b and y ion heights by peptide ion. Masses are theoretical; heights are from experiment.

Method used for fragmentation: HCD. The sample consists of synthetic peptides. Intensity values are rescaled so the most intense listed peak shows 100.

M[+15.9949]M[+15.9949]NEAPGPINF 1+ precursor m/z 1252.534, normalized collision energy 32
{280.129, 5%} <y2>
{295.078, 8%} <b2>
{409.121, 3%} <b3>
{490.266, 12%} <y4>
{538.164, 13%} <b4>
{547.287, 6%} <y5>
{609.201, 11%} <b5>
{644.340, 100%} <y6>
{715.377, 11%} <y7>
{973.412, 1%} <b9>

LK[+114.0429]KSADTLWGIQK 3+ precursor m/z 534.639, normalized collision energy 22
{147.113, 8%} <y1>
{275.171, 5%} <y2>
{316.182, 14%} <y5(2+)>
{321.700, 3%} <b5(2+)>
{356.229, 5%} <b2>
{372.724, 7%} <y6(2+)>
{379.214, 20%} <b6(2+)>
{388.255, 2%} <y3>
{423.248, 4%} <y7(2+)>
{429.738, 20%} <b7(2+)>
{445.277, 39%} <y4>
{480.761, 2%} <y8(2+)>
{486.280, 64%} <b8(2+)>
{579.319, 26%} <b9(2+)>
{607.830, 12%} <b10(2+)>
{623.843, 8%} <y11(2+)>
{631.356, 100%} <y5>
{642.393, 4%} <b5>
{664.372, 11%} <b11(2+)>
{728.401, 13%} <b12(2+)>
{744.440, 24%} <y6>
{744.912, 12%} <y12(2+)>
{757.420, 8%} <b6>
{845.488, 11%} <y7>
{858.468, 10%} <b7>
{960.515, 4%} <y8>
{971.552, 15%} <b8>

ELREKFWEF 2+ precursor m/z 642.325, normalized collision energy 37
{166.086, 63%} <y1>
{243.134, 4%} <b2>
{295.129, 4%} <y2>
{399.235, 35%} <b3>
{402.224, 16%} <b6(2+)>
{495.264, 31%} <b7(2+)>
{528.278, 34%} <b4>
{559.785, 28%} <b8(2+)>
{577.803, 4%} <y8(2+)>
{656.373, 100%} <b5>
{803.441, 76%} <b6>
{989.520, 40%} <b7>
{1041.515, 4%} <y7>
{1118.563, 11%} <b8>
{1154.599, 2%} <y8>

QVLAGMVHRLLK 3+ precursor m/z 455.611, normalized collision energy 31
{147.113, 34%} <y1>
{228.134, 7%} <b2>
{260.197, 14%} <y2>
{333.724, 15%} <y5(2+)>
{341.218, 1%} <b3>
{373.281, 6%} <y3>
{383.258, 20%} <y6(2+)>
{448.779, 10%} <y7(2+)>
{469.277, 2%} <b5>
{477.289, 68%} <y8(2+)>
{512.808, 100%} <y9(2+)>
{529.382, 24%} <y4>
{569.350, 65%} <y10(2+)>
{609.861, 4%} <b11(2+)>
{618.884, 6%} <y11(2+)>
{666.441, 58%} <y5>
{765.509, 24%} <y6>
{953.571, 11%} <y8>
{1024.608, 5%} <y9>

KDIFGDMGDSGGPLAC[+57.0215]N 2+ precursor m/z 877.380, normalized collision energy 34
{133.061, 12%} <y1>
{244.129, 13%} <b2>
{293.091, 100%} <y2>
{357.213, 17%} <b3>
{364.129, 25%} <y3>
{490.213, 2%} <b9(2+)>
{504.282, 14%} <b4>
{561.303, 5%} <b5>
{574.265, 18%} <y5>
{590.751, 8%} <b12(2+)>
{631.287, 5%} <y6>
{639.277, 11%} <b13(2+)>
{676.330, 19%} <b6>
{807.371, 11%} <b7>
{864.392, 4%} <b8>
{979.419, 15%} <b9>
{1066.451, 4%} <b10>
{1123.472, 6%} <b11>
{1180.494, 58%} <b12>
{1277.547, 3%} <b13>
{1390.631, 6%} <b14>
{1461.668, 4%} <b15>

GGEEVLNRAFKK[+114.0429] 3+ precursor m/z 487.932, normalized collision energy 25
{115.050, 22%} <b2>
{244.093, 13%} <b3>
{261.156, 7%} <y1>
{373.135, 11%} <b4>
{382.232, 4%} <y5(2+)>
{389.251, 2%} <y2>
{428.220, 2%} <b8(2+)>
{439.254, 19%} <y6(2+)>
{472.204, 5%} <b5>
{495.796, 64%} <y7(2+)>
{536.319, 3%} <y3>
{545.330, 75%} <y8(2+)>
{607.356, 3%} <y4>
{609.851, 100%} <y9(2+)>
{674.373, 62%} <y10(2+)>
{702.883, 9%} <y11(2+)>

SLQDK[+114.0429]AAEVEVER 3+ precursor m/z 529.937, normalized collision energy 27
{175.119, 11%} <y1>
{201.123, 36%} <b2>
{266.640, 2%} <y4(2+)>
{304.162, 14%} <y2>
{316.174, 12%} <y5(2+)>
{329.182, 6%} <b3>
{380.695, 1%} <y6(2+)>
{403.230, 46%} <y3>
{414.714, 6%} <b7(2+)>
{416.214, 1%} <y7(2+)>
{444.209, 4%} <b4>
{479.235, 6%} <b8(2+)>
{528.770, 1%} <b9(2+)>
{532.273, 100%} <y4>
{572.801, 11%} <y9(2+)>
{630.315, 19%} <y10(2+)>
{631.341, 78%} <y5>
{686.347, 39%} <b5>
{694.344, 19%} <y11(2+)>
{750.886, 1%} <y12(2+)>
{757.384, 16%} <b6>
{760.384, 46%} <y6>
{828.421, 10%} <b7>
{831.421, 35%} <y7>
{902.458, 22%} <y8>
{957.464, 21%} <b8>
{1056.532, 3%} <b9>
{1144.596, 2%} <y9>

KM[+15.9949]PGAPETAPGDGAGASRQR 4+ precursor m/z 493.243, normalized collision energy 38
{175.119, 8%} <y1>
{276.138, 4%} <b2>
{299.655, 3%} <b6(2+)>
{303.178, 2%} <y2>
{357.848, 22%} <y11(3+)>
{401.718, 58%} <y8(2+)>
{414.700, 2%} <b8(2+)>
{459.231, 9%} <y9(2+)>
{487.742, 39%} <y10(2+)>
{501.249, 24%} <b5>
{527.255, 6%} <b11(2+)>
{536.268, 100%} <y11(2+)>
{571.787, 8%} <y12(2+)>
{622.311, 10%} <y13(2+)>
{674.369, 2%} <y6>
{686.832, 2%} <y14(2+)>
{727.344, 7%} <b7>
{802.428, 2%} <y8>
{828.392, 2%} <b8>
{899.429, 1%} <b9>

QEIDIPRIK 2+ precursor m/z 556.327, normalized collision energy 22
{147.113, 11%} <y1>
{258.108, 47%} <b2>
{260.197, 15%} <y2>
{313.721, 12%} <y5(2+)>
{371.193, 16%} <b3>
{371.235, 4%} <y6(2+)>
{416.298, 3%} <y3>
{427.777, 15%} <y7(2+)>
{483.274, 13%} <b8(2+)>
{486.219, 33%} <b4>
{492.298, 5%} <y8(2+)>
{513.351, 100%} <y4>
{599.304, 14%} <b5>
{626.435, 61%} <y5>
{741.462, 45%} <y6>
{854.546, 53%} <y7>
{983.588, 6%} <y8>

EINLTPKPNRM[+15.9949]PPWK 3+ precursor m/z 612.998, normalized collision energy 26
{147.113, 7%} <y1>
{243.134, 15%} <b2>
{357.177, 12%} <b3>
{470.261, 2%} <b4>
{521.269, 7%} <y8(2+)>
{527.298, 2%} <y4>
{571.309, 2%} <b5>
{633.842, 71%} <y10(2+)>
{684.366, 61%} <y11(2+)>
{740.908, 29%} <y12(2+)>
{797.930, 100%} <y13(2+)>
{845.940, 2%} <b14(2+)>

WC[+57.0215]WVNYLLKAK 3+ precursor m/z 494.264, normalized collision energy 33
{147.113, 13%} <y1>
{218.150, 40%} <y2>
{230.168, 5%} <y4(2+)>
{286.710, 5%} <y5(2+)>
{346.245, 39%} <y3>
{347.117, 56%} <b2>
{368.242, 6%} <y6(2+)>
{425.263, 5%} <y7(2+)>
{459.329, 100%} <y4>
{474.797, 8%} <y8(2+)>
{533.197, 19%} <b3>
{567.837, 12%} <y9(2+)>
{572.413, 56%} <y5>
{632.265, 10%} <b4>
{647.852, 18%} <y10(2+)>
{735.476, 30%} <y6>
{746.308, 10%} <b5>
{849.519, 39%} <y7>
{909.371, 6%} <b6>
{948.588, 19%} <y8>
{1134.667, 1%} <y9>

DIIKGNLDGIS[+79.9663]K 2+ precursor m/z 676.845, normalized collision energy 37
{147.113, 41%} <y1>
{229.118, 100%} <b2>
{314.111, 13%} <y2>
{641.362, 13%} <b6>

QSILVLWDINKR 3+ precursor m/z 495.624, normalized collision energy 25
{175.119, 2%} <y1>
{216.098, 5%} <b2>
{265.674, 5%} <y4(2+)>
{323.188, 4%} <y5(2+)>
{329.182, 2%} <b3>
{416.227, 30%} <y6(2+)>
{417.257, 6%} <y3>
{442.266, 2%} <b4>
{472.769, 100%} <y7(2+)>
{522.303, 89%} <y8(2+)>
{530.341, 11%} <y4>
{541.334, 2%} <b5>
{578.846, 71%} <y9(2+)>
{635.388, 23%} <y10(2+)>
{645.368, 25%} <y5>
{678.904, 15%} <y11(2+)>
{831.447, 20%} <y6>
{944.531, 8%} <y7>
{1043.600, 2%} <y8>